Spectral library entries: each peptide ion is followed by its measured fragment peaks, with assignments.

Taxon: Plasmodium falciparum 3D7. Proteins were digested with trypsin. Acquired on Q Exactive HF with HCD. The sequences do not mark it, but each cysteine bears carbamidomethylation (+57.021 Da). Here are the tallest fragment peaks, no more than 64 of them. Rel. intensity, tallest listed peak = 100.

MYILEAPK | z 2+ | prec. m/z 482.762
136.076 = 100% = imm Y,
86.097 = 94% = imm L/I,
267.116 = 52% = a2,
244.165 = 40% = y2,
104.053 = 39% = imm M,
249.159 = 29% = internal-YI-CO,
222.094 = 20%,
199.180 = 17% = internal-IL-CO,
147.113 = 17% = y1,
72.081 = 17%,
670.412 = 16% = y6,
129.102 = 15% = y1-H2O,
70.066 = 15% = imm P,
315.202 = 13% = y3,
120.081 = 13%,
557.329 = 12% = y5,
84.081 = 12% = imm K-NH3,
295.111 = 11% = b2,
220.530 = 11%,
687.401 = 10%,
226.155 = 9% = y2-H2O,
227.176 = 9% = internal-IL,
175.119 = 8%,
277.154 = 8% = internal-YI,
130.086 = 8% = y1-NH3,
229.154 = 7%,
356.216 = 6% = internal-ILE,
260.197 = 6%,
243.133 = 6% = internal-LE,
107.049 = 6%,
737.395 = 6%,
558.359 = 6%,
444.246 = 5% = y4,
137.060 = 5%,
833.479 = 5% = y7,
466.201 = 5%,
869.407 = 5%,
185.164 = 5%,
314.171 = 4% = internal-LEA,
119.049 = 4%,
110.072 = 4%,
143.118 = 4%,
299.172 = 4%,
297.118 = 4%,
756.324 = 4%,
223.107 = 4%,
641.300 = 4%,
187.108 = 4%,
213.090 = 4%,
426.233 = 4% = y4-H2O,
397.216 = 4%,
91.055 = 4%,
428.213 = 3%,
669.390 = 3%,
512.256 = 3%,
365.218 = 3%,
159.113 = 3%,
487.322 = 3%,
400.219 = 3%,
147.044 = 3%,
213.160 = 3%,
228.135 = 3%,
102.055 = 3% = imm E,
233.091 = 3%
Match probability: 99%

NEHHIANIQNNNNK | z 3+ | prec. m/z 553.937
129.102 = 100% = y1-H2O,
220.462 = 98%,
518.208 = 75% = b4,
603.289 = 52% = y5,
714.320 = 47% = y6-NH3,
816.375 = 39% = b7,
209.092 = 35%,
664.373 = 30%,
631.297 = 29% = b5,
381.151 = 29% = b3,
226.119 = 28%,
358.160 = 28%,
147.113 = 28% = y1,
408.691 = 27% = b7(2+),
665.366 = 26%,
702.332 = 26% = b6,
136.076 = 26%,
490.218 = 25% = a4,
261.156 = 23% = y2,
586.263 = 22% = y5-NH3,
731.342 = 21% = y6,
489.237 = 20% = y4,
236.140 = 20%,
535.785 = 19%,
350.170 = 19%,
316.151 = 19% = b5(2+),
713.331 = 18%,
173.044 = 17%,
677.368 = 17%,
799.358 = 17% = b7-NH3,
229.094 = 16% = internal-NN,
351.670 = 16% = b6(2+),
363.142 = 16% = b3-H2O,
130.086 = 16% = y1-NH3,
216.099 = 16% = a2,
275.126 = 14% = internal-HH,
697.292 = 14%,
302.154 = 13%,
676.365 = 13%,
244.129 = 13% = y2-NH3,
184.109 = 12%,
200.139 = 12%,
243.146 = 12% = y2-H2O,
259.609 = 12% = b4(2+),
302.628 = 12%,
357.167 = 11%,
199.072 = 11%,
502.184 = 11%,
472.214 = 11% = y4-NH3,
254.151 = 10%,
569.230 = 10%,
400.181 = 10% = b7-NH3(2+),
703.324 = 10%,
156.077 = 10%,
501.182 = 10% = b4-NH3,
409.186 = 10%,
226.084 = 10% = b2-H2O,
508.195 = 10%,
175.119 = 9%,
251.148 = 9% = internal-HI,
436.231 = 9% = internal-HIAN,
929.462 = 9% = b8,
221.164 = 9%,
742.334 = 9%
Match probability: 99%